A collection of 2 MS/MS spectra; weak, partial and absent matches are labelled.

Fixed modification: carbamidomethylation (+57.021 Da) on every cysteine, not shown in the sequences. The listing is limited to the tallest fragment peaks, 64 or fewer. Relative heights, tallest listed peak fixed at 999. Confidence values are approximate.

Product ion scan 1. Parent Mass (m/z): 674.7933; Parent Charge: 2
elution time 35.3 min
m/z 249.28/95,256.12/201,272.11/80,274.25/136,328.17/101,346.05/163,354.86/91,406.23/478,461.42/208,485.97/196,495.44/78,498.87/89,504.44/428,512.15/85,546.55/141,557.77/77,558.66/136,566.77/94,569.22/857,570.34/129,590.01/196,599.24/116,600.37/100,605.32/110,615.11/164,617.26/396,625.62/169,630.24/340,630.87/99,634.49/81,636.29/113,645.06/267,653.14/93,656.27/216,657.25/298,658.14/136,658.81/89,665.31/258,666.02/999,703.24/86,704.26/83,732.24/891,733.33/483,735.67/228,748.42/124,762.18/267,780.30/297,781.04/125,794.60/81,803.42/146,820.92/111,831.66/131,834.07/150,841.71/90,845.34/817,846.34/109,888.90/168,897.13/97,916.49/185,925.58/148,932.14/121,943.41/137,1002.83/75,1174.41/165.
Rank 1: no confident match
Measured neutral mass: 1347.572 Da

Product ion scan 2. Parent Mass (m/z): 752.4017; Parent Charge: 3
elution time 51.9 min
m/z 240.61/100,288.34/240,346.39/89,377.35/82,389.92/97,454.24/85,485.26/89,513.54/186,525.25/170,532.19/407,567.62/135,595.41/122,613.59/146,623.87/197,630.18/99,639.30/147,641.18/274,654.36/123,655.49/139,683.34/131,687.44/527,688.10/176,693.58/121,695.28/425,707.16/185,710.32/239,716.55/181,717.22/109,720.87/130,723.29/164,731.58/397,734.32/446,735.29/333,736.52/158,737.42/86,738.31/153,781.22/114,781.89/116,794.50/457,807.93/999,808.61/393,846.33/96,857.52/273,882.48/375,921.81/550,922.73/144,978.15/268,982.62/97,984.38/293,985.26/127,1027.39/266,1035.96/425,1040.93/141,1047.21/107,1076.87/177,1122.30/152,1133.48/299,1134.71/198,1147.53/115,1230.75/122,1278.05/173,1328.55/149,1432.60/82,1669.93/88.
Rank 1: NADLQVLKPE[Methyl]PELVYEDLR (confidence 0.80); else NADLQVLKPEPE[Methyl]LVYEDLR (confidence 0.05)
Measured neutral mass: 2254.183 Da
Annotation under the best match:
m/z 288.34: y2
m/z 454.24: y7(2+)
m/z 525.25: b5-NH3
m/z 532.19: y4
m/z 567.62: y9(2+)
m/z 639.30: y10(2+)
m/z 641.18: b6
m/z 687.44: y11(2+)
m/z 695.28: y5
m/z 731.58: b13(2+)
m/z 781.22: b14(2+)
m/z 794.50: y6
m/z 807.93: y13(2+)
m/z 857.52: y14(2+)
m/z 882.48: b8
m/z 921.81: y15(2+)
m/z 978.15: y16(2+)
m/z 984.38: b17(2+)
m/z 1035.96: y17(2+)
m/z 1040.93: b18(2+)
m/z 1133.48: y9

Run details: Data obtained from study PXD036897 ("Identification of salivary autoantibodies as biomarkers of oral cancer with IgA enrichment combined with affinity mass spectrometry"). The sample under study is from Homo sapiens. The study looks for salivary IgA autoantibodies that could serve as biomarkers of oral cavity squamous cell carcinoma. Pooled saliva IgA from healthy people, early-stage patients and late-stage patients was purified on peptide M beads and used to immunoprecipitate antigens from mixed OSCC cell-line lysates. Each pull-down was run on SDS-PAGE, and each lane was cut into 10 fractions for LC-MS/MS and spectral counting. Salivary IgA was captured on peptide M agarose and incubated with OECM-1/SCC4 lysate. Bound antigens were separated by SDS-PAGE, each lane cut into 10 slices, and in-gel trypsin digested. Nano C18 LC-MS/MS was run on an LTQ Orbitrap XL with top-6 DDA. Peptides were produced with trypsin as the protease. Fragment spectra were generated by CID and measured on LTQ Orbitrap XL. Fragment tolerance: 0.5 m/z.